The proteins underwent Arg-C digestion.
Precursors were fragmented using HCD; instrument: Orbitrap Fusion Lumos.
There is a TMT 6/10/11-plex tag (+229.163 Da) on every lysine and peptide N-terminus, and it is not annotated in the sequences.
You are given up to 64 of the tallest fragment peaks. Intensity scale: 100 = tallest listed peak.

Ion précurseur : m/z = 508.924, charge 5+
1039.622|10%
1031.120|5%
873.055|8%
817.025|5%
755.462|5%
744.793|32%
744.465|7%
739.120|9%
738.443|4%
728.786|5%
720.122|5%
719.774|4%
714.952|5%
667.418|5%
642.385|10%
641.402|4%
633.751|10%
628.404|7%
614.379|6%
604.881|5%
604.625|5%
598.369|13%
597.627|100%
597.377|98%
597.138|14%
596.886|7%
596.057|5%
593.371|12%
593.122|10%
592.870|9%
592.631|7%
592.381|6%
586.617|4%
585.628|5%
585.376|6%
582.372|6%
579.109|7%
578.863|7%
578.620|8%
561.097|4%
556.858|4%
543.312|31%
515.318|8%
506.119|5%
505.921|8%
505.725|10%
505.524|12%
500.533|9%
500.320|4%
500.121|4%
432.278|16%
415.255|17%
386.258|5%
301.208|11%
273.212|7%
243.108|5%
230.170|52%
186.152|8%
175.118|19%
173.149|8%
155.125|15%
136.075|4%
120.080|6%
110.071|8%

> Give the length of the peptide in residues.
14 residues.

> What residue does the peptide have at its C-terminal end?
Arginine (R).

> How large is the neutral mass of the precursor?
2539.584 Da [(m/z − 1.00728) × 5].

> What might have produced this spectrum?
  ANQVLKFTKGKSFR - 0.99

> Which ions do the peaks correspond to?
230.170: intact tag, 543.312: b3, 175.118: y1, 415.255: b2, 505.524: p-NH3^5, 301.208: b1, 505.725: p-NH3^5 isotope, 633.751: y10+++, 642.385: b4, 515.318: a3, 273.212: a1, 582.372: y6-NH3++, 120.080: imm F, 592.381: b10+++, 596.057: y9+++, 714.952: y8++, 755.462: b5, 641.402: y7++, 738.443: b5-NH3, 556.858: b6++